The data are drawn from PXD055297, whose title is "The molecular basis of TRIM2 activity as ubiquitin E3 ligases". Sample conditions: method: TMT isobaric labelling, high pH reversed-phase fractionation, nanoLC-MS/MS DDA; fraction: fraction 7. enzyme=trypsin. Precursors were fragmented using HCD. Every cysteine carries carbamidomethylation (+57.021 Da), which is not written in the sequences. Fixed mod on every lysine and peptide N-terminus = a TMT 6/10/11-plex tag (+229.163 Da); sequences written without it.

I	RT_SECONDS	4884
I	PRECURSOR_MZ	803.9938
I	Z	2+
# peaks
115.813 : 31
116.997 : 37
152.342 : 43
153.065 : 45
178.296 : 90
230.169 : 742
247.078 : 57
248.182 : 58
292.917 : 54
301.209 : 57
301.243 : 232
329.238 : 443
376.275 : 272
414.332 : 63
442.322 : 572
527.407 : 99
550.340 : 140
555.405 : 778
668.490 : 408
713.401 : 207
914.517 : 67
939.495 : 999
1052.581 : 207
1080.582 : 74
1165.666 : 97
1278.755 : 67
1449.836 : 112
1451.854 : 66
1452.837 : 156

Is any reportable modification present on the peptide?
Negative.

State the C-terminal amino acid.
Lysine, K.

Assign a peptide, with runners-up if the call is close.
VLLLPEYSSK [very strong, 99%]

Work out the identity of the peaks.
- y6, 939.495
- b3, 555.405
- whole tag, 230.169
- b2, 442.322
- b1, 329.238
- b4, 668.490
- y1, 376.275
- a1, 301.243
- y4, 713.401
- y7, 1052.581
- y3, 550.340
- a3, 527.407
- y8, 1165.666
- y9, 1278.755
- a2, 414.332